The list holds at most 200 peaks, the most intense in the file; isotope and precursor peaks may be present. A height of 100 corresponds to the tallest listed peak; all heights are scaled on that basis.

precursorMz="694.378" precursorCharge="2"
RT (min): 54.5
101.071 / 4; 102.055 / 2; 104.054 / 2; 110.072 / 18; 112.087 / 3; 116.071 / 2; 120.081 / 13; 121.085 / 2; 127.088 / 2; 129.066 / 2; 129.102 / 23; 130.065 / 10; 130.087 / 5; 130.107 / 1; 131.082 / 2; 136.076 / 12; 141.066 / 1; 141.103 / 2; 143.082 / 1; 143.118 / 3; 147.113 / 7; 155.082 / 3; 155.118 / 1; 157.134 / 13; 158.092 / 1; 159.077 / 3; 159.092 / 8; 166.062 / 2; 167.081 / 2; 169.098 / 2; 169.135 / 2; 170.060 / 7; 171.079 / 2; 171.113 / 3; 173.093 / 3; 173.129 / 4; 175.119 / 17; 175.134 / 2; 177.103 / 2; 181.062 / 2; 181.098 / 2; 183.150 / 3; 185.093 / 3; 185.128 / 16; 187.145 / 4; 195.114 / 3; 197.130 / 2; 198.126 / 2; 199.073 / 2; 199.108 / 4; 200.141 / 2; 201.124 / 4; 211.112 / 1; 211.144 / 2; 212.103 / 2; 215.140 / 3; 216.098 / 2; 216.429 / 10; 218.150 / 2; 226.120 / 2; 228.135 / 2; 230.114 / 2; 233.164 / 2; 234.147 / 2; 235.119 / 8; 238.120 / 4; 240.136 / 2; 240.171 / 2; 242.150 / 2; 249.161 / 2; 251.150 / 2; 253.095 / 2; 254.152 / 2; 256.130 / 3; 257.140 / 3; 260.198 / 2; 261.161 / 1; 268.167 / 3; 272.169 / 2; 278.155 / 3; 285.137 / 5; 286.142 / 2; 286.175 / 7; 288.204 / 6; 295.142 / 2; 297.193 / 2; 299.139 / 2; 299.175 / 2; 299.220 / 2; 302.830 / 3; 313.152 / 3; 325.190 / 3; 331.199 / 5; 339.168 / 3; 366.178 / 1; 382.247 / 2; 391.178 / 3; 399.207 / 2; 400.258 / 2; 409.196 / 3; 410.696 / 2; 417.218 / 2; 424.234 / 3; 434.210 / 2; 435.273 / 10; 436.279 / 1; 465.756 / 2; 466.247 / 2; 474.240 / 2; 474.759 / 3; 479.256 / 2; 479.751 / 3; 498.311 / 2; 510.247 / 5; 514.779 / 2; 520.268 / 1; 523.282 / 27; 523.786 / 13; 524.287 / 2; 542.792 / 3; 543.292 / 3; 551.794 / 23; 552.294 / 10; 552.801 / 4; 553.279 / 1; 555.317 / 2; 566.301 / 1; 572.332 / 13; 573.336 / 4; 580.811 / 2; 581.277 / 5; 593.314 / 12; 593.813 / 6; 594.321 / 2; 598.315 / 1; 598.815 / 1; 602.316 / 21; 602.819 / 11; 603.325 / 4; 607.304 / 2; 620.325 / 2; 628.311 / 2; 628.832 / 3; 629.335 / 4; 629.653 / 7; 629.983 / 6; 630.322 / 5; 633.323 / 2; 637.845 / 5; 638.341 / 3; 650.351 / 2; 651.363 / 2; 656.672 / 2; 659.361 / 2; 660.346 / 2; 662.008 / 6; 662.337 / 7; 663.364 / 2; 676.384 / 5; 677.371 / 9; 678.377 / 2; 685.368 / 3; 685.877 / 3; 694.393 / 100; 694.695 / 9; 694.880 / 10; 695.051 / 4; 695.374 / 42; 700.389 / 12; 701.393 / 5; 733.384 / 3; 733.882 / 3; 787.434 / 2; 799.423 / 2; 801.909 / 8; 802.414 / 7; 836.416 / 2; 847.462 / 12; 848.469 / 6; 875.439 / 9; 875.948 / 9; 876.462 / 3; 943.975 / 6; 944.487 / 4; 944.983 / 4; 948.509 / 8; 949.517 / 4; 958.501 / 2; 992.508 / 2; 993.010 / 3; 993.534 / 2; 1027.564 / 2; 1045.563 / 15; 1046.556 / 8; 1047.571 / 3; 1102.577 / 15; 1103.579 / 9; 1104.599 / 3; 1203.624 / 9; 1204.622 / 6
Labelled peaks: 175.119 y1 | 288.204 y2 | 435.273 y3 | 572.332 y4 | 700.389 y5 | 847.462 y6 | 424.234 y6++ | 948.509 y7 | 474.759 y7++ | 1045.563 y8 | 523.282 y8++ | 1102.577 y9 | 551.794 y9++ | 1203.624 y10 | 602.316 y10++ | 637.845 y11++ | 185.128 b2 | 286.175 b3 | 158.092 y1-NH3 | 465.756 y7-H2O++ | 466.247 y7-NH3++ | 1027.564 y8-H2O | 514.779 y8-NH3++ | 542.792 y9-H2O++ | 593.314 y10-H2O++ | 628.832 y11-H2O++ | 629.335 y11-NH3++ | 268.167 b3-H2O | 325.190 b4-H2O | 598.315 b11-H2O++ | 598.815 b11-NH3++ | 157.134 a2 | 685.368 parent-H2O++ | 127.088 internal GP-CO | 131.082 internal TG-CO | 141.066 internal TG-H2O | 155.082 internal GP | 159.077 internal TG | 171.113 internal PT-CO | 173.093 internal AT | 181.098 internal PT-H2O | 199.108 internal PT | 212.103 internal ATG-H2O | 230.114 internal ATG | 233.164 internal FL-CO | 238.120 internal TGP-H2O | 256.130 internal TGP | 257.140 internal HF-CO | 261.161 internal FL | 285.137 internal HF | 101.071 imm Q | 110.072 imm H | 112.087 imm R-NH3 | 120.081 imm F | 121.085 imm F 13C | 286.142 internal HF 13C | 436.279 y3 13C | 523.786 y8++ 13C | 524.287 y8++ 13C2 | 543.292 y9-H2O++ 13C | 552.294 y9++ 13C | 573.336 y4 13C | 593.813 y10-H2O++ 13C | 602.819 y10++ 13C | 603.325 y10++ 13C2 | 638.341 y11++ 13C | 701.393 y5 13C | 848.469 y6 13C | 949.517 y7 13C | 1103.579 y9 13C | 1204.622 y10 13C
Best hit: LATGPTFQHFLR [99%]
PTMs: none
Elemental formula: C65H98N18O16
Theoretical neutral mass: 1386.7408 Da
Explained intensity: 44%
Neutral mass: 1386.741 Da
Stretches of unproven order: none

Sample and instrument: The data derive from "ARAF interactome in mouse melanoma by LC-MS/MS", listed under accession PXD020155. Derived from Mus musculus. Recorded for this sample: strain: NRAS-mutated mouse melanoma cells; material: cultured melanoma cells; medium: HAM F-12 with 10% fetal bovine serum; extract: anti-ARAF immunoprecipitation, on-bead tryptic digest. Protein cleavage by trypsin. How were the spectra acquired? On Q Exactive HF-X, using HCD.